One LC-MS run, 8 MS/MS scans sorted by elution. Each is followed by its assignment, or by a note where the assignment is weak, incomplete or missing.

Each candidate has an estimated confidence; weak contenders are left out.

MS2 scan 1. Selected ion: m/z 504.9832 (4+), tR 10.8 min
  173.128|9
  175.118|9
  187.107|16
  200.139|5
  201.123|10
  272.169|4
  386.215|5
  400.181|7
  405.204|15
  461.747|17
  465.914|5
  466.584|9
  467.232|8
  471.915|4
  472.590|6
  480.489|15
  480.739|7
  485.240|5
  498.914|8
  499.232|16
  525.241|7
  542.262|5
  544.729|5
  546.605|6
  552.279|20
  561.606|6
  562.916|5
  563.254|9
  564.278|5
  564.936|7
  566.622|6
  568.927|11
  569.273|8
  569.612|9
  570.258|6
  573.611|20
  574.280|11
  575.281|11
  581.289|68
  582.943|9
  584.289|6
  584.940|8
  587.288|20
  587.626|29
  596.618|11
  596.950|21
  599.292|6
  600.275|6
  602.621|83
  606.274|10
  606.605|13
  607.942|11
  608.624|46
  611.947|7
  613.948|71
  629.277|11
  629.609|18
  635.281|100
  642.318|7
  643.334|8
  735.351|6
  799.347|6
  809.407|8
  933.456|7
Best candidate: ISENPRRS(+79.97)PTHEM(+15.99)NPR
Confidence in the match: 0.90
Alternative assignments: IS(+79.97)ENPRRSPTHEM(+15.99)NPR [0.05]
Too few site-determining ions to place the modification firmly.
Formula: C78H130N29O30PS | Intensity explained: 28% | Bond coverage: 9 of 15 | Neutral mass: 2015.904 Da
Fragment annotation (first sequence):
  173.128|9 a2+
  175.118|9 y1+
  187.107|16 ?
  200.139|5 ?
  201.123|10 b2+
  272.169|4 y2+
  386.215|5 y3+
  400.181|7 y6++
  405.204|15 ?
  461.747|17 b8-H3PO4++
  465.914|5 ?
  466.584|9 ?
  467.232|8 y8-CH4SO++
  471.915|4 ?
  472.590|6 ?
  480.489|15 p-H3PO4++++
  480.739|7 p-H3PO4++++ M+1
  485.240|5 ?
  498.914|8 ?
  499.232|16 y8++
  525.241|7 y12+++
  542.262|5 ?
  544.729|5 ?
  546.605|6 ?
  552.279|20 ?
  561.606|6 ?
  562.916|5 ?
  563.254|9 y13+++
  564.278|5 ?
  564.936|7 ?
  566.622|6 ?
  568.927|11 ?
  569.273|8 ?
  569.612|9 ?
  570.258|6 ?
  573.611|20 ?
  574.280|11 ?
  575.281|11 ?
  581.289|68 ?
  582.943|9 ?
  584.289|6 ?
  584.940|8 ?
  587.288|20 ?
  587.626|29 ?
  596.618|11 ?
  596.950|21 ?
  599.292|6 ?
  600.275|6 ?
  602.621|83 ?
  606.274|10 y14+++
  606.605|13 y14+++ M+1
  607.942|11 ?
  608.624|46 ?
  611.947|7 ?
  613.948|71 ?
  629.277|11 ?
  629.609|18 ?
  635.281|100 y15+++
  642.318|7 ?
  643.334|8 ?
  735.351|6 y6-CH4SO+
  799.347|6 y6+
  809.407|8 ?
  933.456|7 y8-CH4SO+

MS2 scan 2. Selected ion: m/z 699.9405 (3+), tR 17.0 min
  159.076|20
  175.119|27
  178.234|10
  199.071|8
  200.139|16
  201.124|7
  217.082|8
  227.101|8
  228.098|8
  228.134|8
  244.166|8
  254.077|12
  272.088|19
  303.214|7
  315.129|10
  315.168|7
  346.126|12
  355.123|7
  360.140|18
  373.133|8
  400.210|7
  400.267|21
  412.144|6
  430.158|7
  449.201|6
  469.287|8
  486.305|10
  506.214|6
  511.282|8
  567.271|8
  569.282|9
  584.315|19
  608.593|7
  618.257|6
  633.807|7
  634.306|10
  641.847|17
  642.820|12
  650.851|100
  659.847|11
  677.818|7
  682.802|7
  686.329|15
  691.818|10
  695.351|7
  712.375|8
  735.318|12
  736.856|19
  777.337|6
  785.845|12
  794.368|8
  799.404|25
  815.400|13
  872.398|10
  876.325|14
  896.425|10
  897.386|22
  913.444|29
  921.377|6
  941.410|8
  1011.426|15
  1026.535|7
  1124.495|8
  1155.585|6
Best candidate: SAS(+79.97)SDTSEELNSQDS(+79.97)PKR
Confidence in the match: 0.70
Alternative assignments: SASS(+79.97)DTSEELNSQDS(+79.97)PKR [0.30]
Too few site-determining ions to place the modification firmly.
Neutral mass: 2096.800 Da
Fragment annotation (first sequence):
  159.076|20 b2+
  175.119|27 y1+
  178.234|10 ?
  199.071|8 DT-H2O internal
  200.139|16 LN-CO internal
  201.124|7 ?
  217.082|8 DT internal
  227.101|8 ?
  228.098|8 b3-H3PO4+
  228.134|8 LN internal
  244.166|8 ?
  254.077|12 ?
  272.088|19 ?
  303.214|7 y2+
  315.129|10 b4-H3PO4+
  315.168|7 LNS internal
  346.126|12 SEE internal
  355.123|7 ?
  360.140|18 ?
  373.133|8 ?
  400.210|7 y7-H3PO4++
  400.267|21 y3+
  412.144|6 ?
  430.158|7 b5-H3PO4+
  449.201|6 y7++
  469.287|8 y4-H3PO4+
  486.305|10 ?
  506.214|6 y8++
  511.282|8 ?
  567.271|8 y4+
  569.282|9 ?
  584.315|19 y5-H3PO4+
  608.593|7 ?
  618.257|6 ?
  633.807|7 ?
  634.306|10 ?
  641.847|17 ?
  642.820|12 y11-H3PO4++
  650.851|100 ?
  659.847|11 ?
  677.818|7 ?
  682.802|7 y11-H2O++
  686.329|15 y12-H3PO4++
  691.818|10 ?
  695.351|7 ?
  712.375|8 y6-H3PO4+
  735.318|12 y12++
  736.856|19 y13-H3PO4++
  777.337|6 y13-NH3++
  785.845|12 y13++
  794.368|8 y14-H3PO4++
  799.404|25 y7-H3PO4+
  815.400|13 ?
  872.398|10 ?
  876.325|14 b9-H3PO4+
  896.425|10 ?
  897.386|22 y7+
  913.444|29 y8-H3PO4+
  921.377|6 y16-H3PO4++
  941.410|8 ?
  1011.426|15 y8+
  1026.535|7 y9-H3PO4+
  1124.495|8 y9+
  1155.585|6 y10-H3PO4+

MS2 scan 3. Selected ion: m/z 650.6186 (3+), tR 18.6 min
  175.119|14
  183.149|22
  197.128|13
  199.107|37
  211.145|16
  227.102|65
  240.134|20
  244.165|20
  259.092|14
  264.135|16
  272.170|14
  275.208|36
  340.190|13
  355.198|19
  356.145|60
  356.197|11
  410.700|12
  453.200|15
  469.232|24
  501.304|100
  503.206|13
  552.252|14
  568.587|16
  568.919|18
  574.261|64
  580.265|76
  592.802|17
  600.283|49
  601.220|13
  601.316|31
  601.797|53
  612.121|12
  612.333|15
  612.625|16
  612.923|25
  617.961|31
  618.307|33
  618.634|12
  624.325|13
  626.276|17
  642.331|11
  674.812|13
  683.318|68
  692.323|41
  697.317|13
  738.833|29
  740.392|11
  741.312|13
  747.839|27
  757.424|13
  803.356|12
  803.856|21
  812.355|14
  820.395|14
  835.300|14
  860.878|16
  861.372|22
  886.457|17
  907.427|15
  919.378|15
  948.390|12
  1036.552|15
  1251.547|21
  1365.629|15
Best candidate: LPEEPSS(+79.97)EDEQQPEKK
Confidence in the match: 0.95
Alternative assignments: LPEEPS(+79.97)SEDEQQPEKK [0.05]
Too few site-determining ions to place the modification firmly.
Formula: C78H125N20O36P | Intensity explained: 34% | Bond coverage: 8 of 15 | Neutral mass: 1948.834 Da
Fragment annotation (first sequence):
  175.119|14 ?
  183.149|22 a2+
  197.128|13 ?
  199.107|37 ?
  211.145|16 b2+
  227.102|65 ?
  240.134|20 ?
  244.165|20 ?
  259.092|14 ?
  264.135|16 ?
  272.170|14 ?
  275.208|36 y2+
  340.190|13 b3+
  355.198|19 PEK internal
  356.145|60 PEE internal
  356.197|11 ?
  410.700|12 ?
  453.200|15 PEEP internal
  469.232|24 b4+
  501.304|100 y4+
  503.206|13 ?
  552.252|14 ?
  568.587|16 ?
  568.919|18 ?
  574.261|64 ?
  580.265|76 ?
  592.802|17 ?
  600.283|49 y10-H3PO4++
  601.220|13 ?
  601.316|31 ?
  601.797|53 ?
  612.121|12 ?
  612.333|15 y5-NH3+
  612.625|16 ?
  612.923|25 y15+++
  617.961|31 p-H3PO4+++
  618.307|33 ?
  618.634|12 ?
  624.325|13 ?
  626.276|17 ?
  642.331|11 ?
  674.812|13 ?
  683.318|68 ?
  692.323|41 y12-H3PO4++
  697.317|13 ?
  738.833|29 ?
  740.392|11 y6-NH3+
  741.312|13 y12++
  747.839|27 ?
  757.424|13 y6+
  803.356|12 ?
  803.856|21 ?
  812.355|14 ?
  820.395|14 ?
  835.300|14 ?
  860.878|16 ?
  861.372|22 ?
  886.457|17 y7+
  907.427|15 ?
  919.378|15 ?
  948.390|12 ?
  1036.552|15 ?
  1251.547|21 ?
  1365.629|15 ?

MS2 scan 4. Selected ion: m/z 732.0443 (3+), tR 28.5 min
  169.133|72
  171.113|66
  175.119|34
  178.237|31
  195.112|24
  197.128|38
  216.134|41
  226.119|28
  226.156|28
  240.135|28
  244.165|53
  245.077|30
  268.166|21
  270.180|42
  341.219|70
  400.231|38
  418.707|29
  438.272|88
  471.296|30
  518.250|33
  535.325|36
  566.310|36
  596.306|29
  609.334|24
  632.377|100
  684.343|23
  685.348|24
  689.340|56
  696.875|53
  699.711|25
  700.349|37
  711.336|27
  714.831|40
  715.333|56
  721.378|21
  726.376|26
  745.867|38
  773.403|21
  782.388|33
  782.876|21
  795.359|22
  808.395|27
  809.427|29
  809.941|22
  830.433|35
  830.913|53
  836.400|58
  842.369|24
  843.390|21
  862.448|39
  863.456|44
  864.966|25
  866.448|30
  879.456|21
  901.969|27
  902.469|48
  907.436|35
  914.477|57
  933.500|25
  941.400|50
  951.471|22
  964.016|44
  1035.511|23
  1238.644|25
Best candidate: AVVVS(+79.97)PKEENKATEPPPPPK
Confidence in the match: 0.85
Alternative assignments: other [0.15]
Formula: C95H157N24O33P | Intensity explained: 24% | Bond coverage: 8 of 19 | Neutral mass: 2193.111 Da
Fragment annotation:
  169.133|72 ?
  171.113|66 b2+
  175.119|34 ?
  178.237|31 ?
  195.112|24 ?
  197.128|38 ?
  216.134|41 ?
  226.119|28 ?
  226.156|28 y2-H2O+
  240.135|28 ?
  244.165|53 y2+
  245.077|30 ?
  268.166|21 y5++
  270.180|42 b3+
  341.219|70 y3+
  400.231|38 ?
  418.707|29 ?
  438.272|88 y4+
  471.296|30 ?
  518.250|33 ?
  535.325|36 y5+
  566.310|36 ?
  596.306|29 ?
  609.334|24 ?
  632.377|100 y6+
  684.343|23 ?
  685.348|24 ?
  689.340|56 ?
  696.875|53 ?
  699.711|25 ?
  700.349|37 ?
  711.336|27 ?
  714.831|40 ?
  715.333|56 ?
  721.378|21 ?
  726.376|26 PKEENK internal
  745.867|38 ?
  773.403|21 ?
  782.388|33 ?
  782.876|21 ?
  795.359|22 ?
  808.395|27 ?
  809.427|29 ?
  809.941|22 ?
  830.433|35 ?
  830.913|53 ?
  836.400|58 ?
  842.369|24 ?
  843.390|21 ?
  862.448|39 ?
  863.456|44 ?
  864.966|25 ?
  866.448|30 ?
  879.456|21 ?
  901.969|27 ?
  902.469|48 ?
  907.436|35 ?
  914.477|57 ?
  933.500|25 y9+
  941.400|50 ?
  951.471|22 ?
  964.016|44 ?
  1035.511|23 ?
  1238.644|25 ?

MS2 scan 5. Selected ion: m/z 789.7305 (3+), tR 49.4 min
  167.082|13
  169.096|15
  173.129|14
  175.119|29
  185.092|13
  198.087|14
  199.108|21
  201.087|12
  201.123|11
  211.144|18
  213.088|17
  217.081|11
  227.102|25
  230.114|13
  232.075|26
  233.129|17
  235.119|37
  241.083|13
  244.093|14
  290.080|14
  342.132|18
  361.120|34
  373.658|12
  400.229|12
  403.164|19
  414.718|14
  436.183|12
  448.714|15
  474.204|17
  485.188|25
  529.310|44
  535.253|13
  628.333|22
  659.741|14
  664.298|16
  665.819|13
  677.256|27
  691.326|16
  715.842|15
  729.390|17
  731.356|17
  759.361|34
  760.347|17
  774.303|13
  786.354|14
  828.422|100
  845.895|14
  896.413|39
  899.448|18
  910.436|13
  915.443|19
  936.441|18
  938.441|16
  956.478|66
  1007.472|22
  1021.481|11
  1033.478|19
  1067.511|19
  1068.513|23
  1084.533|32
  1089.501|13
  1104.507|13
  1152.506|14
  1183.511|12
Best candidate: LGDQHADKAFSIQGAPSDSGPLR
Confidence in the match: 0.90
Formula: C101H159N31O35 | Intensity explained: 29% | Bond coverage: 8 of 22 | Neutral mass: 2366.170 Da
Fragment annotation:
  167.082|13 ?
  169.096|15 ?
  173.129|14 ?
  175.119|29 y1+
  185.092|13 ?
  198.087|14 ?
  199.108|21 ?
  201.087|12 ?
  201.123|11 ?
  211.144|18 ?
  213.088|17 ?
  217.081|11 ?
  227.102|25 ?
  230.114|13 ?
  232.075|26 ?
  233.129|17 ?
  235.119|37 ?
  241.083|13 ?
  244.093|14 ?
  290.080|14 ?
  342.132|18 ?
  361.120|34 ?
  373.658|12 ?
  400.229|12 ?
  403.164|19 ?
  414.718|14 y8++
  436.183|12 ?
  448.714|15 ?
  474.204|17 ?
  485.188|25 ?
  529.310|44 y5+
  535.253|13 ?
  628.333|22 ?
  659.741|14 ?
  664.298|16 ?
  665.819|13 ?
  677.256|27 ?
  691.326|16 ?
  715.842|15 ?
  729.390|17 ?
  731.356|17 y7+
  759.361|34 ?
  760.347|17 ?
  774.303|13 ?
  786.354|14 ?
  828.422|100 y8+
  845.895|14 ?
  896.413|39 ?
  899.448|18 y9+
  910.436|13 ?
  915.443|19 ?
  936.441|18 b9+
  938.441|16 ?
  956.478|66 y10+
  1007.472|22 ?
  1021.481|11 ?
  1033.478|19 ?
  1067.511|19 y11-NH3+
  1068.513|23 y11-NH3+ M+1
  1084.533|32 y11+
  1089.501|13 ?
  1104.507|13 ?
  1152.506|14 ?
  1183.511|12 ?

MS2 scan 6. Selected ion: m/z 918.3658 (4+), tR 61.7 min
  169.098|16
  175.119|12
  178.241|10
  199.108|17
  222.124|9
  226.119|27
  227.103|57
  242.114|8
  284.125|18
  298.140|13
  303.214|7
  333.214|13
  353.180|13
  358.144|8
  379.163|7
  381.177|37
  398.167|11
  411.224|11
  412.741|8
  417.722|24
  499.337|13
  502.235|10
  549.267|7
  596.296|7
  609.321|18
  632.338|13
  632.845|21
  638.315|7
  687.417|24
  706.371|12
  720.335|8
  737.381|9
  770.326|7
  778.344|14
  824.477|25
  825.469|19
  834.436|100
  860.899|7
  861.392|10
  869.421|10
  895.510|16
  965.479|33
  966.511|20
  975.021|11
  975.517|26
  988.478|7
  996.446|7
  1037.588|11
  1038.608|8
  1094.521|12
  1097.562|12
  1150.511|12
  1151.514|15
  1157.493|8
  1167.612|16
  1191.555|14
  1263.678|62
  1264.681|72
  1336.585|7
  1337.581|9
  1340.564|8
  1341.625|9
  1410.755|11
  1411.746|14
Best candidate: GPSS(+79.97)QEDESGGLEDS(+79.97)PDRGAC(+57.02)STPEMPQFESVK
Confidence in the match: 0.25
Alternative assignments: GPSSQEDES(+79.97)GGLEDS(+79.97)PDRGAC(+57.02)STPEMPQFESVK [0.15]; GPSSQEDESGGLEDS(+79.97)PDRGAC(+57.02)ST(+79.97)PEMPQFESVK [0.10]; GPSSQEDESGGLEDS(+79.97)PDRGAC(+57.02)S(+79.97)TPEMPQFESVK [0.05]; other [0.45]
Too few site-determining ions to place the modification firmly.
Neutral mass: 3669.434 Da
Fragment annotation (first sequence):
  169.098|16 ?
  175.119|12 ?
  178.241|10 ?
  199.108|17 ?
  222.124|9 ?
  226.119|27 ?
  227.103|57 ?
  242.114|8 b3+
  284.125|18 ?
  298.140|13 ?
  303.214|7 ?
  333.214|13 y3+
  353.180|13 ?
  358.144|8 PEM internal
  379.163|7 ?
  381.177|37 ?
  398.167|11 ?
  411.224|11 ?
  412.741|8 ?
  417.722|24 y7++
  499.337|13 ?
  502.235|10 PQFE internal
  549.267|7 ?
  596.296|7 y10++
  609.321|18 y5+
  632.338|13 ?
  632.845|21 ?
  638.315|7 ?
  687.417|24 ?
  706.371|12 ?
  720.335|8 ?
  737.381|9 y6+
  770.326|7 ?
  778.344|14 ?
  824.477|25 ?
  825.469|19 ?
  834.436|100 y7+
  860.899|7 ?
  861.392|10 ?
  869.421|10 ?
  895.510|16 ?
  965.479|33 y8+
  966.511|20 ?
  975.021|11 ?
  975.517|26 ?
  988.478|7 ?
  996.446|7 ?
  1037.588|11 ?
  1038.608|8 ?
  1094.521|12 y9+
  1097.562|12 ?
  1150.511|12 ?
  1151.514|15 ?
  1157.493|8 ?
  1167.612|16 ?
  1191.555|14 ?
  1263.678|62 ?
  1264.681|72 ?
  1336.585|7 ?
  1337.581|9 ?
  1340.564|8 ?
  1341.625|9 ?
  1410.755|11 ?
  1411.746|14 ?

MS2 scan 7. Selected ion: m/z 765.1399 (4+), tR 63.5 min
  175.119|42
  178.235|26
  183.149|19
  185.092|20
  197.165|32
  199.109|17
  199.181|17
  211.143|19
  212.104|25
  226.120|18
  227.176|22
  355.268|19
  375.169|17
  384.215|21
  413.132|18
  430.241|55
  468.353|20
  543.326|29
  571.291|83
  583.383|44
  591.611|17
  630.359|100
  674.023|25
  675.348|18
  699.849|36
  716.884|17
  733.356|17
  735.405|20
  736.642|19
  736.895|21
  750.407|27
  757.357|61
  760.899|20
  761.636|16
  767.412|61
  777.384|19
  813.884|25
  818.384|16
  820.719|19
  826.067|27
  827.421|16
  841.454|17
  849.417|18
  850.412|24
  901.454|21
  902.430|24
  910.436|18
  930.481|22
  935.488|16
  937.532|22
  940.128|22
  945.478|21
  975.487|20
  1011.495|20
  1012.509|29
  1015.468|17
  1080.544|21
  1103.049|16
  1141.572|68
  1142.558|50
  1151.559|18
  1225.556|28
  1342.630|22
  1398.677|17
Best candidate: KLLLDPSST(+79.97)PTKALNGAEPNYHSLPSAR
Confidence in the match: 0.40
Alternative assignments: KLLLDPSS(+79.97)TPTKALNGAEPNYHSLPSAR [0.25]; KLLLDPS(+79.97)STPTKALNGAEPNYHSLPSAR [0.15]; other [0.20]
Too few site-determining ions to place the modification firmly.
Neutral mass: 3056.530 Da
Fragment annotation (first sequence):
  175.119|42 y1+
  178.235|26 ?
  183.149|19 ?
  185.092|20 ?
  197.165|32 ?
  199.109|17 ?
  199.181|17 ?
  211.143|19 ?
  212.104|25 ?
  226.120|18 ?
  227.176|22 ?
  355.268|19 b3+
  375.169|17 PNY internal
  384.215|21 y7++
  413.132|18 ?
  430.241|55 y4+
  468.353|20 b4+
  543.326|29 y5+
  571.291|83 y10++
  583.383|44 b5+
  591.611|17 ?
  630.359|100 y6+
  674.023|25 ?
  675.348|18 ?
  699.849|36 y13++
  716.884|17 b13++
  733.356|17 ?
  735.405|20 ?
  736.642|19 ?
  736.895|21 ?
  750.407|27 ?
  757.357|61 ?
  760.899|20 ?
  761.636|16 ?
  767.412|61 y7+
  777.384|19 ?
  813.884|25 ?
  818.384|16 ?
  820.719|19 ?
  826.067|27 ?
  827.421|16 ?
  841.454|17 ?
  849.417|18 ?
  850.412|24 ?
  901.454|21 ?
  902.430|24 ?
  910.436|18 ?
  930.481|22 y8+
  935.488|16 ?
  937.532|22 b9-H3PO4+
  940.128|22 ?
  945.478|21 ?
  975.487|20 ?
  1011.495|20 ?
  1012.509|29 ?
  1015.468|17 ?
  1080.544|21 ?
  1103.049|16 ?
  1141.572|68 y10+
  1142.558|50 ?
  1151.559|18 ?
  1225.556|28 ?
  1342.630|22 ?
  1398.677|17 y13+

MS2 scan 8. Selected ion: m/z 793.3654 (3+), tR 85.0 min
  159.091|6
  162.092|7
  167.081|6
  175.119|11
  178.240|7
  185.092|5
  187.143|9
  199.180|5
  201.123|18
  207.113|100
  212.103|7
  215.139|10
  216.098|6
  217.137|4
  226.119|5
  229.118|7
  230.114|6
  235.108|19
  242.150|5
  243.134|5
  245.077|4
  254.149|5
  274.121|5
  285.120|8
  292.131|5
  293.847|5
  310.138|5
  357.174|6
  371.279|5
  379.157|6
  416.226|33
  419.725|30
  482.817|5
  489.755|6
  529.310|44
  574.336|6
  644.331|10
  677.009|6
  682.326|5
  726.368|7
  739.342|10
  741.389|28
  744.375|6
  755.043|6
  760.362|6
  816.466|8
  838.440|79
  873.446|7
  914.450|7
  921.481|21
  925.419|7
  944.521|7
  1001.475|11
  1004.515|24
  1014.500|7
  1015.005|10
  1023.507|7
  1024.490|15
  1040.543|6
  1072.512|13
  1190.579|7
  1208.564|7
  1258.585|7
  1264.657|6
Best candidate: SFGSGTELGHWVTT(+79.97)PPDIPGSR
Confidence in the match: 0.90
Formula: C102H153N28O36P | Intensity explained: 60% | Bond coverage: 10 of 21 | Neutral mass: 2377.074 Da
Fragment annotation:
  159.091|6 W immonium
  162.092|7 ?
  167.081|6 ?
  175.119|11 y1+
  178.240|7 ?
  185.092|5 ?
  187.143|9 ?
  199.180|5 ?
  201.123|18 VT internal
  207.113|100 a2+
  212.103|7 ?
  215.139|10 EL-CO internal
  216.098|6 ?
  217.137|4 ?
  226.119|5 ?
  229.118|7 DI internal
  230.114|6 ?
  235.108|19 b2+
  242.150|5 ?
  243.134|5 EL internal
  245.077|4 ?
  254.149|5 ?
  274.121|5 b3-H2O+
  285.120|8 ?
  292.131|5 b3+
  293.847|5 ?
  310.138|5 PPD internal
  357.174|6 ?
  371.279|5 ?
  379.157|6 b4+
  416.226|33 y4+
  419.725|30 y8++
  482.817|5 ?
  489.755|6 ?
  529.310|44 y5+
  574.336|6 ?
  644.331|10 y6+
  677.009|6 ?
  682.326|5 ?
  726.368|7 ?
  739.342|10 ?
  741.389|28 y7+
  744.375|6 ?
  755.043|6 ?
  760.362|6 ?
  816.466|8 ?
  838.440|79 y8+
  873.446|7 ?
  914.450|7 ?
  921.481|21 y9-H3PO4+
  925.419|7 ?
  944.521|7 ?
  1001.475|11 ?
  1004.515|24 ?
  1014.500|7 ?
  1015.005|10 ?
  1023.507|7 y20-H3PO4++
  1024.490|15 ?
  1040.543|6 ?
  1072.512|13 ?
  1190.579|7 ?
  1208.564|7 ?
  1258.585|7 b12+
  1264.657|6 ?

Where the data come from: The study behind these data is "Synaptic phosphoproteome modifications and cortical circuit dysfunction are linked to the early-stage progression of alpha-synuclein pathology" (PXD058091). Source species: Mus musculus. Sample details: strain: C57; material: sensorimotor cortex homogenate; treatment: monomeric alpha-synuclein (control); time: 3 months post-injection; extract: phosphopeptide enrichment (PolyMAC). The proteins had been digested by trypsin. Spectra were acquired by HCD fragmentation; the instrument was Orbitrap Fusion Lumos.